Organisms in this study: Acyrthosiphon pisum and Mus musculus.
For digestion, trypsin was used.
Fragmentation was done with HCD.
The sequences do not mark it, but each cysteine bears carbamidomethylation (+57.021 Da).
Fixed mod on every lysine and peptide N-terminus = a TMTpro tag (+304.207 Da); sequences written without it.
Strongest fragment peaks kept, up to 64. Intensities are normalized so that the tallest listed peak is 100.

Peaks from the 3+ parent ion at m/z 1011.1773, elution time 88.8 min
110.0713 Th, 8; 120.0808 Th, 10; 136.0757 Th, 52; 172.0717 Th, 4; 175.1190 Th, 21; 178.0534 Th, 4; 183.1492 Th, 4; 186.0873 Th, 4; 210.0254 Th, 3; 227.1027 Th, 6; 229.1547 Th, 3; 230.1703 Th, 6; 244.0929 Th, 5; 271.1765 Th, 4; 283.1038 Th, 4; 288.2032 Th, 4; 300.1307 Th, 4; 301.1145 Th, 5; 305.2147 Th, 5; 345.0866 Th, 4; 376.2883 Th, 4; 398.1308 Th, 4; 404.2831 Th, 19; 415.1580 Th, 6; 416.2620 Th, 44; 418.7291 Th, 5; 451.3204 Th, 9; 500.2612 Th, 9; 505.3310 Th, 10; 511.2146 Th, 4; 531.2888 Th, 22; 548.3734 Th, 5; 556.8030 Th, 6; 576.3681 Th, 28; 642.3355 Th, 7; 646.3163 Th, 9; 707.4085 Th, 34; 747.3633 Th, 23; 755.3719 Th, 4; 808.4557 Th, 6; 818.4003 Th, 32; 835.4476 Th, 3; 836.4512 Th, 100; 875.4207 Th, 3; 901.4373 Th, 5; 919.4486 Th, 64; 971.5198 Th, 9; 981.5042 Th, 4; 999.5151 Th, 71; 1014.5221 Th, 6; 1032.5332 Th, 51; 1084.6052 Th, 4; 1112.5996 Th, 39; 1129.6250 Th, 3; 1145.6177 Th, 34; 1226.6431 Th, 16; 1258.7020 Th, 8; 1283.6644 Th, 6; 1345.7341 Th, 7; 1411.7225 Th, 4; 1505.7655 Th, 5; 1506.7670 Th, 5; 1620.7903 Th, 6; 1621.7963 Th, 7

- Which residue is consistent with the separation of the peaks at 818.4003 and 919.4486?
  Measured gap 101.0483 versus residue mass 101.0477: a match to threonine (T).

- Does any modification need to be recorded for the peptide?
  No, nothing to report.

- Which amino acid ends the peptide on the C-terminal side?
  Arginine, R.

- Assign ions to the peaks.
  m/z 136.0757: imm. Y
m/z 172.0717: internal-NG
m/z 175.1190: y1+
m/z 186.0873: internal-GQ
m/z 244.0929: internal-QD
m/z 271.1765: y2-NH3+
m/z 288.2032: y2+
m/z 300.1307: internal-NGQ
m/z 301.1145: internal-GQD
m/z 305.2147: tag ion
m/z 376.2883: a1+
m/z 404.2831: b1+
m/z 415.1580: internal-NGQD
m/z 416.2620: y4+
m/z 505.3310: b2+
m/z 531.2888: y5+
m/z 548.3734: a3+
m/z 576.3681: b3+
m/z 646.3163: y6+
m/z 707.4085: b4+
m/z 747.3633: y7+
m/z 808.4557: a5+
m/z 818.4003: y8+
m/z 836.4512: b5+
m/z 901.4373: y9-H2O+
m/z 919.4486: y9+
m/z 971.5198: a6+
m/z 981.5042: b6-H2O+
m/z 999.5151: b6+
m/z 1014.5221: y10-H2O+
m/z 1032.5332: y10+
m/z 1084.6052: a7+
m/z 1112.5996: b7+
m/z 1145.6177: y11+
m/z 1226.6431: b8+
m/z 1258.7020: y12+
m/z 1283.6644: b9+
m/z 1345.7341: y13+
m/z 1411.7225: b10+
m/z 1505.7655: y14+
m/z 1506.7670: y14+ iso1
m/z 1620.7903: y15+
m/z 1621.7963: y15+ iso1

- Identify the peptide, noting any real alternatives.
  VTAMEYLNGQDCSLLLTATDDGAIR
Probability: 99%

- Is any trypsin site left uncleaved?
  Count: 0.

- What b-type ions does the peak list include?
  b1, b2, b3, b4, b5, b6, b7, b8, b9 and b10.

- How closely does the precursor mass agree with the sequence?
  +4.5 ppm, based on a calculated m/z of 1011.1727.

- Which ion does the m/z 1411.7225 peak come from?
  m/z 1411.7225 corresponds to b10+, i.e. the first 10 residues (VTAMEYLNGQ), charge 1+.